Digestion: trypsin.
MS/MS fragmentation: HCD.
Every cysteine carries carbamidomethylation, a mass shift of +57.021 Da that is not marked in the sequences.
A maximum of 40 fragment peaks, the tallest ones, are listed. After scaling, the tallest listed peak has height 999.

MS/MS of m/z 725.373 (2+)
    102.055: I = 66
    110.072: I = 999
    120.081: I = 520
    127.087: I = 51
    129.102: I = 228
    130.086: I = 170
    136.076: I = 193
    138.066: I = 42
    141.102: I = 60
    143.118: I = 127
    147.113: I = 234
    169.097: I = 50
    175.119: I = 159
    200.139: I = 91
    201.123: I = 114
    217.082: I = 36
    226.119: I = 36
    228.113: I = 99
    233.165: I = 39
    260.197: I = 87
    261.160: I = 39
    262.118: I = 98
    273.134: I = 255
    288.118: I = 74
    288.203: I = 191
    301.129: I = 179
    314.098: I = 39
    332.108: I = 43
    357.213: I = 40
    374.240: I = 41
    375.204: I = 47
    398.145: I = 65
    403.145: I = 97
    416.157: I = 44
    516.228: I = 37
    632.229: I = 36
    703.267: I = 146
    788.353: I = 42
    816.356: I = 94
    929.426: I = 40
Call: HYDSEAILFNIK 0.99
PTMs: none
Molecular formula: C67H100N16O20
Theoretical neutral mass: 1448.7300 Da
Explained intensity: 79%
Peaks accounted for: E immonium (102.055) | H immonium (110.072) | F immonium (120.081) | y1-H2O (129.102) | y1-NH3 (130.086) | Y immonium (136.076) | y1 (147.113) | SE internal (217.082) | LF-CO internal (233.165) | y2 (260.197) | LF internal (261.160) | FN internal (262.118) | a2 (273.134) | SEA internal (288.118) | b2 (301.129) | DSE-H2O internal (314.098) | DSE internal (332.108) | y3-NH3 (357.213) | y3 (374.240) | LFN internal (375.204) | b3-H2O (398.145) | DSEA internal (403.145) | b3 (416.157) | b5 (632.229) | b6 (703.267) | a7 (788.353) | b7 (816.356) | b8 (929.426)